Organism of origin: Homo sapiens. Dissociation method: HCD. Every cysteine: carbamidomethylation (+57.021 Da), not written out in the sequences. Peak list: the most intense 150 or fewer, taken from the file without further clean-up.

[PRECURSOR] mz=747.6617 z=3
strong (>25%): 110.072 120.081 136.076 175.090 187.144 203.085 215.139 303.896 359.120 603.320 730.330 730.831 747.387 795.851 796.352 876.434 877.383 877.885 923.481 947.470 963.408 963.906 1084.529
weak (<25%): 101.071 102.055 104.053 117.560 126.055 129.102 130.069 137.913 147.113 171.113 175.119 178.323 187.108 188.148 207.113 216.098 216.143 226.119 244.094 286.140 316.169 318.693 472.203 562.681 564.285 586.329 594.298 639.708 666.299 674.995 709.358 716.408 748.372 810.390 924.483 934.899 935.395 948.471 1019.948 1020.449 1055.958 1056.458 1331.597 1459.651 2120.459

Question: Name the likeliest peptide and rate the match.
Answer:
1. MALGDYMGASCHACIGGTNVR (prob. 99%)

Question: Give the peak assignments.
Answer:
104.05 → Imm-M
110.07 → Imm-H
136.08 → Imm-Y
171.11 → LG internal
175.09 → a2
175.12 → y1
203.09 → b2
216.10 → TN internal
286.14 → LGD internal
316.17 → b3
603.32 → y6
666.30 → y12²⁺
716.41 → y7
730.33 → y14²⁺
730.83 → y14²⁺+i
795.85 → y15²⁺
796.35 → y15²⁺+i
876.43 → y8
877.38 → y16²⁺
877.89 → y16²⁺+i
934.90 → y17²⁺
935.40 → y17²⁺+i
947.47 → y9
948.47 → y9+i
963.41 → y18²⁺
963.91 → y18²⁺+i
1019.95 → y19²⁺
1020.45 → y19²⁺+i
1084.53 → y10
1331.60 → y12
1459.65 → y14